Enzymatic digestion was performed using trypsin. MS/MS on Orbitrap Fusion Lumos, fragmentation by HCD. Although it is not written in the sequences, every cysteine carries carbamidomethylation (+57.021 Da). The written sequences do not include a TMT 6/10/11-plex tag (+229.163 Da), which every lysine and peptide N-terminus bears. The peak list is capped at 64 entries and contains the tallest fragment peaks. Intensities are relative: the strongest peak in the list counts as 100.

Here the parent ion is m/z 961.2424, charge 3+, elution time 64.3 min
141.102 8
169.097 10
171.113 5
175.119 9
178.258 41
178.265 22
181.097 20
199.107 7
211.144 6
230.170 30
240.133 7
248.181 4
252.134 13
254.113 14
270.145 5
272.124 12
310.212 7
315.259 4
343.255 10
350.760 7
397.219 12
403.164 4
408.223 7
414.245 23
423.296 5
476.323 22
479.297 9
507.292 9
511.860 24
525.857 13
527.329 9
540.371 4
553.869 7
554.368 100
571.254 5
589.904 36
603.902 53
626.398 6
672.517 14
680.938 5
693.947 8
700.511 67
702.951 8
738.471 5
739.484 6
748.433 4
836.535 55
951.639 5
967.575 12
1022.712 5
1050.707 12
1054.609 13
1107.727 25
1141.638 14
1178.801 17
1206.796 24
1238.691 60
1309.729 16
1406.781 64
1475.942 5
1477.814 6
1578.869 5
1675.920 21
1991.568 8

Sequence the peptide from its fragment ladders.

The precursor m/z of 961.2424 at charge 3+ translates to a neutral mass of 2880.705 Da.

y ladder, starting at 19.018 for water plus a proton, read from the C-terminus:
y1 175.119: +156.101 = R
y? 414.245: +239.126 = an unassigned stretch
y? 527.329: +113.084 = L/I
y? 626.398: +99.069 = V
y? 739.484: +113.086 = L/I
y? 836.535: +97.051 = P
y? 967.575: +131.040 = M
y? 1054.609: +87.034 = S
y? 1141.638: +87.029 = S
y? 1238.691: +97.053 = P
y? 1309.729: +71.038 = A
y? 1406.781: +97.052 = P
y? 1477.814: +71.033 = A
y? 1578.869: +101.055 = T
y? 1675.920: +97.051 = P
Delta mass, final y ion to intact peptide (MH+): 1205.79 = an unassigned stretch

Here is the b series, read from the N-terminus and starting from a proton (1.007):
b1 343.255: +342.248 = L/I with the terminal +229.16
b2 700.511: +357.256 = K(+229.16)
b? 951.639: +251.128 = an unassigned stretch
b? 1050.707: +99.068 = V
b? 1107.727: +57.020 = G
b? 1206.796: +99.069 = V
b? 1475.942: +269.146 = an unassigned stretch

The steps fix LK(251.128 Da)VGVPTAPAPSSMPLVL(239.126 Da)R, where a mass stands for residues that they leave open. Mass does not tell L from I, so L stands for either.

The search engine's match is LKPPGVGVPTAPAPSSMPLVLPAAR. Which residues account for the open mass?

251.128 Da is PPG, whose residues add up to 251.127.
239.126 Da is PAA, whose residues add up to 239.127.
The peptide's calculated mass is 2880.703 Da.

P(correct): 99%
Peaks accounted for:
y1 +R	175.119
y4 +PAA	414.245
y5 +L	527.329
y6 +V	626.398
y7 +L	739.484
y8 +P	836.535
y9 +M	967.575
y10 +S	1054.609
y11 +S	1141.638
y12 +P	1238.691
y13 +A	1309.729
y14 +P	1406.781
y15 +A	1477.814
y16 +T	1578.869
y17 +P	1675.920
b1 +L	343.255
b2 +K	700.511
b2++	350.760
b5 +PPG	951.639
b5++	476.323
b6 +V	1050.707
b6++	525.857
b7 +G	1107.727
b7++	554.368
b8 +V	1206.796
b8++	603.902
b10++ +PT	702.951
b11 +A	1475.942
b11++	738.471
y4-NH3	397.219
b10-H2O++	693.947
a1	315.259
a2	672.517
a6	1022.712
a8	1178.801
internal-AP-CO	141.102
internal-AP	169.097
internal-PT-CO	171.113
internal-PT-H2O	181.097
internal-PT	199.107
internal-PL	211.144
internal-APA	240.133
internal-PPG	252.134
internal-PSS-H2O	254.113
internal-PTA	270.145
internal-PSS	272.124
internal-PLV	310.212
internal-PSSM	403.164
internal-PPGVG	408.223
internal-PLVL	423.296
internal-PPGVGV	507.292
internal-PAPSSM	571.254
cleaved tag	230.170